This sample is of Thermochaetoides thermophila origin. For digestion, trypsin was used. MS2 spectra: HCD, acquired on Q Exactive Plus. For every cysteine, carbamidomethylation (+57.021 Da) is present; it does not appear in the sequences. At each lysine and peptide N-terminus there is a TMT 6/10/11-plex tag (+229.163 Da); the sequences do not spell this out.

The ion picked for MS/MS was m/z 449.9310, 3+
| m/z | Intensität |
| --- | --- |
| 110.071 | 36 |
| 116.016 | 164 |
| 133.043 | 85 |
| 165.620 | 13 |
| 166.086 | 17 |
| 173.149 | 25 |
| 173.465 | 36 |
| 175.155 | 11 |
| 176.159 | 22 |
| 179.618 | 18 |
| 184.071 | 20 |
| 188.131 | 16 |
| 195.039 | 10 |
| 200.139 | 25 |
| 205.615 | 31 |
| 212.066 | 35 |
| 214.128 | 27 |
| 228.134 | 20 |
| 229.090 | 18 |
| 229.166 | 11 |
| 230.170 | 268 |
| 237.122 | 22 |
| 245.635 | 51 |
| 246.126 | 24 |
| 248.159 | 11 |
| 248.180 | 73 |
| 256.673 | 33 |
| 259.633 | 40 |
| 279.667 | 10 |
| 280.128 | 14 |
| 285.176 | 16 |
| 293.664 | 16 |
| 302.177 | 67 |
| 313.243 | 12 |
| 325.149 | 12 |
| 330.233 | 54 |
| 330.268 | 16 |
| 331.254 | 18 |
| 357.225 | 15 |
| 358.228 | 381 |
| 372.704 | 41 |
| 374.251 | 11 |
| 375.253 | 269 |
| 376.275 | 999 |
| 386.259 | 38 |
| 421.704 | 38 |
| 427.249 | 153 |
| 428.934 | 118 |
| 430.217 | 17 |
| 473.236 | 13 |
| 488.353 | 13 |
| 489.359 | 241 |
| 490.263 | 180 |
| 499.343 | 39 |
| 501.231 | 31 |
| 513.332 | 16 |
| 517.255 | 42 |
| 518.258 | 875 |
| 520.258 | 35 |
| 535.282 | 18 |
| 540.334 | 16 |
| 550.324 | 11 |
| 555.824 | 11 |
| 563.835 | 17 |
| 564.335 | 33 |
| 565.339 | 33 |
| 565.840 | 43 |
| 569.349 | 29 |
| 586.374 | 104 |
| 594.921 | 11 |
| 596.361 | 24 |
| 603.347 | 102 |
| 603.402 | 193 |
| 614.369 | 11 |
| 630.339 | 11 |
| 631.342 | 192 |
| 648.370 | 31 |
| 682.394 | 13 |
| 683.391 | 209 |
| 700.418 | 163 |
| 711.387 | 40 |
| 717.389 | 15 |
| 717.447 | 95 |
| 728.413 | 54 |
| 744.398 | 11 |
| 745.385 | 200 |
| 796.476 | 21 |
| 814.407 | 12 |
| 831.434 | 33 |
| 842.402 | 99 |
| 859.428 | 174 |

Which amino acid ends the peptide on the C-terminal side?
Lysine (K).

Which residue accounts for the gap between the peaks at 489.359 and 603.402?
Observed 114.043, residue mass 114.043, matched to asparagine (N).

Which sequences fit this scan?
QCINNLK (prob. 99%)

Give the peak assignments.
mz,ion
376.28,y1+
489.36,y2+
603.40,y3+
717.45,y4+
358.23,b1+
518.26,b2+
631.34,b3+
745.39,b4+
859.43,b5+
586.37,y3-NH3+
700.42,y4-NH3+
501.23,b2-NH3+
842.40,b5-NH3+
330.23,a1+
490.26,a2+
603.35,a3+
717.39,a4+
831.43,a5+
200.14,int(IN-CO)
228.13,int(IN)
133.04,imm. C(cam)
230.17,tag ion